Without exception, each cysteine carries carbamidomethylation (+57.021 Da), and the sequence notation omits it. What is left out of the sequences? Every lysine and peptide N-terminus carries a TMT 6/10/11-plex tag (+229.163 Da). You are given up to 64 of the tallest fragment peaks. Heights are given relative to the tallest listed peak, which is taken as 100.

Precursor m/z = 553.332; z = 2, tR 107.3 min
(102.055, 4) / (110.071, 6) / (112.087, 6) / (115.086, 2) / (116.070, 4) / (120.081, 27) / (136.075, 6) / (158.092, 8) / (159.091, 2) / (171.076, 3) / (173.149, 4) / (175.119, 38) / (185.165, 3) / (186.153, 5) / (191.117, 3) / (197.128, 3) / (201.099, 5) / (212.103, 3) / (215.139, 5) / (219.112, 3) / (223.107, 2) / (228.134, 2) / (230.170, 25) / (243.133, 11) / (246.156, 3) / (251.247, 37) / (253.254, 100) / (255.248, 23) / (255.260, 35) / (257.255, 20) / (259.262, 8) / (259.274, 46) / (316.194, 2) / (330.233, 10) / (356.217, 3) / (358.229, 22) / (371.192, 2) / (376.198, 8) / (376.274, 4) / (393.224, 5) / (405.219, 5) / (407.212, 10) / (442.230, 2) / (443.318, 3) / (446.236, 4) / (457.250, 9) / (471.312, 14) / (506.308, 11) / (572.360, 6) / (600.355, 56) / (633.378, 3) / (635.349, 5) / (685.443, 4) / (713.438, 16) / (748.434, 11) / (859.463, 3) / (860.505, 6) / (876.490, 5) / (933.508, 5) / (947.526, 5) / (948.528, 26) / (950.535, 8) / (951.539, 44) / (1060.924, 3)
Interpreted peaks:
175.119 → y1+ +R
246.156 → y2+ +A
393.224 → y3+ +F
506.308 → y4+ +I
635.349 → y5+ +E
748.434 → y6+ +I
358.229 → b1+ +Q
471.312 → b2+ +I
600.355 → b3+ +E
713.438 → b4+ +I
860.505 → b5+ +F
158.092 → y1-NH3+
376.198 → y3-NH3+
330.233 → a1+
443.318 → a2+
572.360 → a3+
685.443 → a4+
356.217 → int(IEI)
102.055 → immonium E
112.087 → immonium R-NH3
120.081 → immonium F
230.170 → whole tag
Best match: QIEIFAR
Estimated confidence: 0.99
PTMs: only the fixed ones | Elemental formula: C48[13C]4H85N12[15N]O13 | Theoretical neutral mass: 1104.6494 Da | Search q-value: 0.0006 | Source protein: Uncharacterized protein (MGAL_10B033289, A0A8B6F575) | Species: Mytilus galloprovincialis | Precursor neutral mass: 1104.649 Da | Residues the ladder does not order: none

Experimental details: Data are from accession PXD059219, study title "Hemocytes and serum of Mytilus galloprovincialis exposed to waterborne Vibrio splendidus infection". The origin of the sample is Mytilus galloprovincialis. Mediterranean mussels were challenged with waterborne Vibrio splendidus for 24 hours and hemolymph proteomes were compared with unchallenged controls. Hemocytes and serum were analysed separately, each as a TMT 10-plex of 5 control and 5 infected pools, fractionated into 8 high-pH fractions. The sample: run type: fraction series; material: hemocytes; tmt mix: 5 control and 5 Vibrio splendidus infected pools; fraction: high pH fraction 5. The proteins underwent trypsin digestion. MS/MS acquired on LTQ Orbitrap Elite.